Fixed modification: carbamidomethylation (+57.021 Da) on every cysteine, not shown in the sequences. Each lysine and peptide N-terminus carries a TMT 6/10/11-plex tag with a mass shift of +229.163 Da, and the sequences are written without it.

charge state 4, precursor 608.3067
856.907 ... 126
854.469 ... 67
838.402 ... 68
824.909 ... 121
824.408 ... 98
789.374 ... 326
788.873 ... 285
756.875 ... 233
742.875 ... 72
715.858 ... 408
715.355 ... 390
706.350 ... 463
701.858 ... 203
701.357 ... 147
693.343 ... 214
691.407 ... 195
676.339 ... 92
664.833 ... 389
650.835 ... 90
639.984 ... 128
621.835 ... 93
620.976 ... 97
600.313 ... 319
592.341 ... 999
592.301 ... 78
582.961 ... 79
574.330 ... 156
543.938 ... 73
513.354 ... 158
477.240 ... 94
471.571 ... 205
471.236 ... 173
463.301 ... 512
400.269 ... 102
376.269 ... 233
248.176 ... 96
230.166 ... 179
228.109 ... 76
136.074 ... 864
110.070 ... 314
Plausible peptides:
1. AVIHYRDDETM[+15.9949]YVESK [confident]
Modified residues: oxidation on M11
Calculated monoisotopic mass: 2429.2303 Da
Bonds covered: 10 of 15
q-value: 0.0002
Neutral mass: 2429.198 Da
Residues whose order the peaks leave open: A1-V2, H4-D8
Identified fragments: 376.269 y1 +K | 463.301 y2 +S | 592.341 y3 +E | 691.407 y4 +V | 854.469 y5 +Y | 400.269 b2 +AV | 513.354 b3 +I | 600.313 b8(2+) | 664.833 b9(2+) +E | 715.355 b10(2+) +T | 477.240 b10(3+) | 788.873 b11(2+) +M[+15.9949] | 574.330 y3-18 | 706.350 b10-18(2+) | 110.070 immonium H | 136.074 immonium Y | 230.166 cleaved tag | 715.858 b10(2+) iso1 | 789.374 b11(2+) iso1

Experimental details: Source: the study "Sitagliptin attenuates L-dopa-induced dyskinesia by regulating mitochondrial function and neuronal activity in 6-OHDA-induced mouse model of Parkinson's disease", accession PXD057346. Organism: Mus musculus. Experimental condition: run type: fraction series; material: striatum; mixed conditions: vehicle + L-dopa and sitagliptin + L-dopa; fraction: fraction 11. enzyme=trypsin. Instrument: Orbitrap Exploris 240, HCD.